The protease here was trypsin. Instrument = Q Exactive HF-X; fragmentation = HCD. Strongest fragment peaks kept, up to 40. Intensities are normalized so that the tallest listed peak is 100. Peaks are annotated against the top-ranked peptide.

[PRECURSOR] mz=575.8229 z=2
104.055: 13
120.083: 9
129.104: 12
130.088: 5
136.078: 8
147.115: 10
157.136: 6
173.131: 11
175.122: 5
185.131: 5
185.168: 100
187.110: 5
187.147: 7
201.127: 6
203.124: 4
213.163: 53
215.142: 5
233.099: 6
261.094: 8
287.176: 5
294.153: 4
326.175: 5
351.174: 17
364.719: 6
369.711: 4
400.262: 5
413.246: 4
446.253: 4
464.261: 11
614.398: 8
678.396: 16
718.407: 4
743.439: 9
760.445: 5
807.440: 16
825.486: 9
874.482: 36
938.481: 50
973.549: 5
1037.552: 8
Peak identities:
147.115 y1 +K
294.153 y2 +M(ox)
351.174 y3 +G
464.261 y4 +L
678.396 y6 +TL
807.440 y7 +E
938.481 y8 +M
1037.552 y9 +V
213.163 b2 +IV
129.104 y1-H2O
130.088 y1-NH3
287.176 y3-CH4SO
400.262 y4-CH4SO
446.253 y4-H2O
614.398 y6-CH4SO
743.439 y7-CH4SO
874.482 y8-CH4SO
973.549 y9-CH4SO
185.168 a2
187.147 int(TL-CO)
215.142 int(TL)
233.099 int(ME-CO)
261.094 int(ME)
104.055 imm. M
Call: IVMETLLGM(ox)K
Est. probability: 0.99
Elemental formula: C50H91N11O15S2
Calculated mass: 1149.6138 Da
Intensity explained: 81%
Bond coverage: 8 of 9
Order not shown by the fragments: T5-L6